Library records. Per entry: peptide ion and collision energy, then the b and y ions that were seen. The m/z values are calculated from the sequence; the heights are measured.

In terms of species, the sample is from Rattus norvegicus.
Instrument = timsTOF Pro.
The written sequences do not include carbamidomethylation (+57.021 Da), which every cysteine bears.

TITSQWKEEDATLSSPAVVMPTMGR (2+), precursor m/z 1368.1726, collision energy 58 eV
561.281	85	y5
692.322	100	y6
974.494	76	b8
1058.549	63	y10
1145.581	72	y11
1218.564	13	b10
1345.697	71	y13
1517.781	13	y15

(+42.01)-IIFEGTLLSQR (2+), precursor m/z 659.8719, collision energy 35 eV
390.210	42	y3
503.294	83	y4
545.297	25	b4
602.318	14	b5
616.378	19	y5
703.366	31	b6
717.425	53	y6
816.450	29	b7
929.534	29	b8
1016.566	100	b9

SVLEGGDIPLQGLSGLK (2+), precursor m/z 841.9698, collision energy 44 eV
300.192	37	b3
317.218	19	y3
404.250	16	y4
429.234	26	b4
486.256	14	b5
517.334	15	y5
543.277	15	b6
574.356	55	y6
658.304	47	b7
702.414	44	y7
771.388	38	b8
815.499	16	y8
868.441	16	b9
912.551	100	y9
981.525	6	b10
1025.635	22	y10
1140.662	7	y11
1197.684	12	y12
1254.705	25	y13
1279.689	15	b13
1366.721	5	b14
1383.748	11	y14
1496.832	4	y15

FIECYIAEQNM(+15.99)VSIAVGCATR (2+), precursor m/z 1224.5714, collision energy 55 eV
564.256	100	y5
713.296	70	b5
734.361	46	y7
826.380	26	b6
897.417	81	b7
934.477	56	y9
1026.460	49	b8
1033.546	31	y10
1514.665	48	b12

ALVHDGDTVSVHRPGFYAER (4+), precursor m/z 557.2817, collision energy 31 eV
405.193	79	b8^2+
538.262	73	y4
566.786	59	y9^2+
616.307	44	b12^2+
616.320	65	y10^2+
659.836	100	y11^2+
708.331	41	b7
709.370	93	y12^2+
809.379	38	b8
839.405	40	y7
903.432	56	y16^2+
1094.548	32	b11

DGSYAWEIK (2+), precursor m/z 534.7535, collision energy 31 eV
260.088	83	b3
389.239	100	y3
575.319	61	y4
646.356	73	y5
680.267	65	b6
809.419	69	y6
896.451	40	y7

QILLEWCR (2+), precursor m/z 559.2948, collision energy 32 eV
242.150	65	b2
335.150	67	y2
521.229	68	y3
650.271	67	y4
763.356	100	y5
876.440	79	y6
989.524	37	y7

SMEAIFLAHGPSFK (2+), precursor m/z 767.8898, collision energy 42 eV
219.080	100	b2
294.181	5	y2
348.122	51	b3
419.159	76	b4
478.266	48	y4
532.244	54	b5
535.287	71	y5
672.346	54	y6
679.312	32	b6
743.383	51	y7
856.468	39	y8
863.433	35	b8
1000.492	6	b9
1003.536	82	y9
1057.514	13	b10
1116.620	12	y10
1187.657	41	y11
1241.598	5	b12
1316.700	25	y12
1388.667	33	b13

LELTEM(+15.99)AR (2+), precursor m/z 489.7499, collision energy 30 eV
243.134	56	b2
393.191	72	y3
522.234	88	y4
623.282	62	y5
736.366	98	y6
865.408	100	y7

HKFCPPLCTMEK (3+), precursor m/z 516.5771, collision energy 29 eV
266.161	95	b2
488.236	98	y8^2+
573.260	55	b4
668.274	81	y5
670.313	49	b5
781.358	24	y6
878.411	100	y7

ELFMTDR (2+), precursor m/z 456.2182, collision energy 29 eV
243.134	17	b2
290.146	24	y2
390.202	30	b3
391.194	31	y3
522.234	100	y4
622.291	19	b5
669.302	94	y5

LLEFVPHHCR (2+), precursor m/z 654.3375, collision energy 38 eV
356.218	58	b3
472.209	49	y3
503.286	25	b4
602.355	36	b5
609.267	69	y4
706.320	100	y5
805.389	18	y6
952.457	17	y7
1081.500	28	y8

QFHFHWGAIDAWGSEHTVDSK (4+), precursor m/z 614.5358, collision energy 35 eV
276.134	34	b2
349.164	46	b5^2+
349.172	100	y3
413.193	49	b3
448.240	40	y4
470.714	70	b7^2+
506.233	71	b8^2+
549.288	37	y5
573.265	78	y10^2+
620.288	47	b10^2+
655.807	37	b11^2+
666.297	51	y12^2+
686.347	40	y6
697.320	25	b5
815.389	39	y7
883.400	16	b6
885.395	32	b15^2+
902.421	52	y8
940.421	8	b7
959.443	69	y9
1011.458	16	b8
1331.586	15	y12